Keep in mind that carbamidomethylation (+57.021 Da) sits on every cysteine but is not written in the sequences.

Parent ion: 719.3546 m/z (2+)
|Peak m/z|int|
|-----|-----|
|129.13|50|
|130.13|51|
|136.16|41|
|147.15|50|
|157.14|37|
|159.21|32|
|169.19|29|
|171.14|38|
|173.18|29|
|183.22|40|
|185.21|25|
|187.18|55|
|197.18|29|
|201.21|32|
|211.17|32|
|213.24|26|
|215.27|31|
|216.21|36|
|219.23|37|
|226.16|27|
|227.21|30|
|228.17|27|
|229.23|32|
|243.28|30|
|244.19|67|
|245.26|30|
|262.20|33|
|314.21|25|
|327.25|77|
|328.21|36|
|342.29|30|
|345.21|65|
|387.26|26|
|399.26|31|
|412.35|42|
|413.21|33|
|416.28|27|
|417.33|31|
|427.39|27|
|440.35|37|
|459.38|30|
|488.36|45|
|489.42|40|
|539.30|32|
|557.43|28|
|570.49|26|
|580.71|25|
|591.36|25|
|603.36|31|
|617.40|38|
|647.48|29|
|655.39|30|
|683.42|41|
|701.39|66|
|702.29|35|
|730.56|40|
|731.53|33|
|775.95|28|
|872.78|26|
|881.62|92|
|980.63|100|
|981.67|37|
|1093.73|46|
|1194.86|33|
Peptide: GWTIVYDDAGNVK, almost certain, 99%
PTMs: none; Monoisotopic mass: 1436.6936 Da; Mass error: +0.7 ppm; Explained intensity: 39%; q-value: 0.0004; Protein: peptidoglycan glycosyltransferase (DR_1417, Q9RUG9); Residues: 281-293; Taxon: Deinococcus radiodurans; Precursor neutral mass: 1436.695 Da
Assigned peaks:
129.13 y1-H2O
136.16 immonium Y
147.15 y1
159.21 immonium W
216.21 a2
226.16 b2-H2O
244.19 b2
327.25 b3-H2O
342.29 y3-H2O
345.21 b3
417.33 y4
440.35 b4-H2O
488.36 y5
557.43 b5
603.36 y6
881.62 y8
980.63 y9
981.67 y9+i
1093.73 y10
1194.86 y11

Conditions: Proteins were digested with trypsin. Fragmentation was done with HCD. Expect fragment mass errors of up to 0.5 m/z.